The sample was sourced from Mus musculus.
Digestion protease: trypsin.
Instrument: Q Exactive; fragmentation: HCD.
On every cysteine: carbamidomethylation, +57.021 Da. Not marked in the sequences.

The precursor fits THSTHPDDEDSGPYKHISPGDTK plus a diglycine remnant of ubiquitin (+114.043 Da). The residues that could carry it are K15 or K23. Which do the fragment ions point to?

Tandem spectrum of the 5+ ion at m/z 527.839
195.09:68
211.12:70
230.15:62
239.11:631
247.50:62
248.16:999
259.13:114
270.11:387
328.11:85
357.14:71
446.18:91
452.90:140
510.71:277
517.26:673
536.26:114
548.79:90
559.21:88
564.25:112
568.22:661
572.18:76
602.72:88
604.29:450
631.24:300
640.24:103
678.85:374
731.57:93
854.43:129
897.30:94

ion(s): y2 at 248.16, y5 at 517.26 and y6 at 604.29 | fits: K15 | does not fit: K23. The location is K15: THSTHPDDEDSGPYK(gg)HISPGDTK.

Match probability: 99%
Peak identities: 248.16: y2, 517.26: y5, 259.13: y5^2, 604.29: y6, 854.43: y8, 548.79: y9^2, 678.85: y11^2, 452.90: y11^3, 239.11: b2, 564.25: b5, 446.18: b8^2, 510.71: b9^2, 568.22: b10^2, 640.24: b12^2, 230.15: y2-H2O, 559.21: b10-H2O^2, 602.72: b11-H2O^2, 631.24: b12-H2O^2, 211.12: a2, 536.26: a5, 270.11: internal PGD, 328.11: internal PDD, 357.14: internal DSGP